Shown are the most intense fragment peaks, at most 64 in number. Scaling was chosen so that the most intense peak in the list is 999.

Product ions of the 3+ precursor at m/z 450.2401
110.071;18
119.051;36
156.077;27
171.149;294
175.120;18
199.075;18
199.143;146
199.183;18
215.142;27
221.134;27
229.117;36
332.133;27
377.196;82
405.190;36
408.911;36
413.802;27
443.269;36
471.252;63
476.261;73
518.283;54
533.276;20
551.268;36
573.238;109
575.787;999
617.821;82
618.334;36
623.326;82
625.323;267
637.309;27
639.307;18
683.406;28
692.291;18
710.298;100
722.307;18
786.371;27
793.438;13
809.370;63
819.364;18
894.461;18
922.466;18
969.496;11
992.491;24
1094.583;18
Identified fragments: 156.077 (y1), 573.238 (y5), 710.298 (y6), 809.370 (y7), 405.190 (y7²⁺), 922.466 (y8), 518.283 (y9²⁺), 575.787 (y10²⁺), 625.323 (y11²⁺), 199.143 (b2), 692.291 (y6-H2O), 171.149 (a2), 229.117 (int DL), 110.071 (immonium H)
Putative peptide: VVDLIVHMANTH, probability 99%
Formula: C59H97N17O17S; Theoretical neutral mass: 1347.6969 Da; Matched intensity: 69%; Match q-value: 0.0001; Protein: Glyceraldehyde-3-phosphate dehydrogenase (CEY00_Acc22057, A0A2R6PSE5); Measured neutral mass: 1347.698 Da

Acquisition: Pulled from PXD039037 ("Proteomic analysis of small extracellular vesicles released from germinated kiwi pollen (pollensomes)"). Sample from Actinidia chinensis. Conditions of this sample: material: extracellular vesicles from pollen; treatment: germinated pollen; medium: germination medium (10% sucrose, boric acid, calcium nitrate). Protease: trypsin. MS instrument: TripleTOF 6600.